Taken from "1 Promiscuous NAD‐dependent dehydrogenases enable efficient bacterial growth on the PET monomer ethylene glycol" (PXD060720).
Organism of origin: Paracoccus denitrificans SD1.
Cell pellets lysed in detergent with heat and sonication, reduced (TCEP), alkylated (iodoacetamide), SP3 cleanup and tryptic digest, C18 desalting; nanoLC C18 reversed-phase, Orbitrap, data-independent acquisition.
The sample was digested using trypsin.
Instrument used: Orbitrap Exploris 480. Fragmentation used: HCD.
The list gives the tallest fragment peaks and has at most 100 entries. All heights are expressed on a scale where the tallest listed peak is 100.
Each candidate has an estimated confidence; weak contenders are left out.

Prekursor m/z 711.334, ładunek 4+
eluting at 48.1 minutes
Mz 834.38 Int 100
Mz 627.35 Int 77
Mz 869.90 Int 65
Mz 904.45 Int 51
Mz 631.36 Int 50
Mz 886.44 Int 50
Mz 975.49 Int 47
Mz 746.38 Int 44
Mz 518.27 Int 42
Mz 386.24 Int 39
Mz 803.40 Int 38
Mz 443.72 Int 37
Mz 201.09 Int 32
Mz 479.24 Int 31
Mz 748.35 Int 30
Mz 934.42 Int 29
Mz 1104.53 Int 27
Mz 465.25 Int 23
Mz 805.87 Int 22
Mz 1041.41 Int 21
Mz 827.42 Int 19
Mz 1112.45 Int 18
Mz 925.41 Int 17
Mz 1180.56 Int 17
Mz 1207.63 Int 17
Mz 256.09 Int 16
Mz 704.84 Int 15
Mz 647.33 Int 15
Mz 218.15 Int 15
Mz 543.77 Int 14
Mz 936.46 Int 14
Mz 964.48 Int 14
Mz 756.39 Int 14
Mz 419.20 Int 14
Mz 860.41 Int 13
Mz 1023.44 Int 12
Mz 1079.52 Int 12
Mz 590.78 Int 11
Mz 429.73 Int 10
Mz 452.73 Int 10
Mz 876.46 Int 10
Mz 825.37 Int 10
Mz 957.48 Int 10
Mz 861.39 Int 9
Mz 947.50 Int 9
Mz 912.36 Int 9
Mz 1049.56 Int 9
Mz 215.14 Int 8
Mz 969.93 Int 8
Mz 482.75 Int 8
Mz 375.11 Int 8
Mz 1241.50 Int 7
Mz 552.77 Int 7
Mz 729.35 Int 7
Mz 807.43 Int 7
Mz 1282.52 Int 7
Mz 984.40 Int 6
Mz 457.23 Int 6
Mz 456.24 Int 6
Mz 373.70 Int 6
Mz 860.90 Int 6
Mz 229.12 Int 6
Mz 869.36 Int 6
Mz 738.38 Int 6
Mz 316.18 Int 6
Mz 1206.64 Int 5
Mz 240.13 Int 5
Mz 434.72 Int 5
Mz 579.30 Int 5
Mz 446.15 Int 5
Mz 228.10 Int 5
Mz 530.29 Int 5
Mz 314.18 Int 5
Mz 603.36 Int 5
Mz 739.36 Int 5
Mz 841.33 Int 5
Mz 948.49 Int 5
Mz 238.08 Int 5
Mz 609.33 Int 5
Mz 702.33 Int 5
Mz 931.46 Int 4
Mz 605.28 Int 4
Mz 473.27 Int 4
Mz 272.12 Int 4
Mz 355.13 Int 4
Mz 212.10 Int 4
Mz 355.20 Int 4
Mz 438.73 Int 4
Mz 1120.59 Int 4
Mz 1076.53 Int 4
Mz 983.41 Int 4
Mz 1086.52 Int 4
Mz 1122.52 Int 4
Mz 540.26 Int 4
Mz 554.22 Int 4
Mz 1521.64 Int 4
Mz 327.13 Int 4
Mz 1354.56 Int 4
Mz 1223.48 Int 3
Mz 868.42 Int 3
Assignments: y(2)+ +AK (218.15), y(4)+ +PA (386.24), y(5)+ +S (473.27), y(6)+ +G (530.29), y(7)+ +P (627.35), y(7)++ (314.18), y(8)+ +E (756.39), y(9)+ +A (827.42), y(10)+ +H (964.48), y(10)++ (482.75), y(11)+ +D (1079.52), y(11)++ (540.26), y(12)+ +T (1180.56), y(12)++ (590.78), y(13)++ +I (647.33), y(14)++ +D (704.84), y(15)++ +S (748.35), y(16)++ +D (805.87), y(17)++ +G (834.38), y(18)++ +A (869.90), y(19)++ +E (934.42), y(20)++ +A (969.93), b(3)+ +RFD (419.20), b(4)+ +V (518.27), b(5)+ +I (631.36), b(5)++ (316.18), b(6)+ +D (746.38), b(6)++ (373.70), b(7)+ +G (803.40), b(8)+ +T (904.45), b(8)++ (452.73), b(9)+ +A (975.49), b(10)+ +E (1104.53), b(10)++ (552.77), y(7)-H2O+ (609.33), y(8)-H2O+ (738.38), y(8)-NH3+ (739.36), y(17)-H2O++ (825.37), y(18)-H2O++ (860.90), y(19)-H2O++ (925.41), b(8)-H2O+ (886.44), b(8)-H2O++ (443.72), b(9)-H2O+ (957.48), b(9)-H2O++ (479.24), b(10)-H2O+ (1086.52), b(10)-H2O++ (543.77), a(5)+ (603.36), a(8)+ (876.46), a(9)+ (947.50), a(10)+ (1076.53), internal AE (201.09), internal IT (215.14), internal ID (229.12), internal PAA (240.13), internal AEA (272.12), internal GDSD (375.11), y(18)-H2O++ 13C (861.39)
Candidate sequences:
1. RFDVIDGTAEAGDSDITDHAEPGSPAAK: 99%
PTMs: none
Calculated mass: 2841.3053 Da
Bonds covered: 23 of 27
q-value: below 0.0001
Source protein: Import inner membrane translocase, subunit Tim44 (Pden_2786, A1B5S6)
Location: 46-73
Precursor neutral mass: 2841.307 Da
Stretches of unproven order: R1-D3, P25-A26, A27-K28